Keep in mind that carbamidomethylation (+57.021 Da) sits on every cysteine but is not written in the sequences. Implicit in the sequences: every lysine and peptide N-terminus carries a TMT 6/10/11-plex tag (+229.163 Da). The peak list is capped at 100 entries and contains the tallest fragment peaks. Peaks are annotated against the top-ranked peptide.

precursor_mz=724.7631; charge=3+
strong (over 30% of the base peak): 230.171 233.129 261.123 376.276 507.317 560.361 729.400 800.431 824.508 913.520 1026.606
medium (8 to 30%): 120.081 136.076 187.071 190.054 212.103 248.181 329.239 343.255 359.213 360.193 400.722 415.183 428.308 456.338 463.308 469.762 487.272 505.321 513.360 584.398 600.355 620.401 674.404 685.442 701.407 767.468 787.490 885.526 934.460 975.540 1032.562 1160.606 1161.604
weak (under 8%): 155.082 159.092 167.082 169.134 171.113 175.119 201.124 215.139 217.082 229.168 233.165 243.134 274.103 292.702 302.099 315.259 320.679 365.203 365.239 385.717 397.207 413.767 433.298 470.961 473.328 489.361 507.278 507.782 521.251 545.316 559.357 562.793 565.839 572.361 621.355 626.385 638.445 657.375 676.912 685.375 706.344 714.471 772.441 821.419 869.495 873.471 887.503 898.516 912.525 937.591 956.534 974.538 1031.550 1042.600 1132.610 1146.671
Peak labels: 136.076 (immonium Y), 212.103 (internal NP), 215.139 (internal LQ(deam)-CO), 230.171 (cleaved tag), 233.129 (internal PY-CO), 243.134 (internal LQ(deam)), 261.123 (internal PY), 359.213 (b_1), 360.193 (internal PYV), 376.276 (y_1), 463.308 (y_2), 487.272 (b_2), 560.361 (y_3), 572.361 (a_3), 600.355 (b_3), 657.375 (y_4-NH3), 674.404 (y_4), 701.407 (a_4), 729.400 (b_4), 772.441 (a_5), 787.490 (y_5), 800.431 (b_5), 885.526 (a_6), 913.520 (b_6), 1026.606 (b_7), 1146.671 (y_8)
Proposed peptide: EQLQ(deam)ALIPYVLNPSK, very strong, 99%
Mods: deamidation on Q4 | Elemental formula: C95[13C]8H168N20[15N]2O28 | Theoretical neutral mass: 2171.2608 Da | Precursor error: +3.1 ppm | Explained intensity: 57% | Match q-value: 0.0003 | Protein's organism: Homo sapiens | Observed mass: 2171.267 Da | Residues whose order the peaks leave open: P8-V10

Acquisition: In terms of species, the sample is from Homo sapiens. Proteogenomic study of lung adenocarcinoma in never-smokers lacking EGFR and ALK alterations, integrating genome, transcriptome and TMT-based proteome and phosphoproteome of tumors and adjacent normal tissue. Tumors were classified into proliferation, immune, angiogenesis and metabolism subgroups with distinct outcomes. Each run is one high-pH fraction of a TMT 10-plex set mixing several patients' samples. The sample: material: lung tissue; clinical group: never-smoker lung adenocarcinoma without EGFR or ALK alteration; extract: tryptic peptides, high-pH reversed-phase fraction, global proteome; fraction: 17. The digesting enzyme was trypsin. Spectra were recorded on Q Exactive using HCD fragmentation.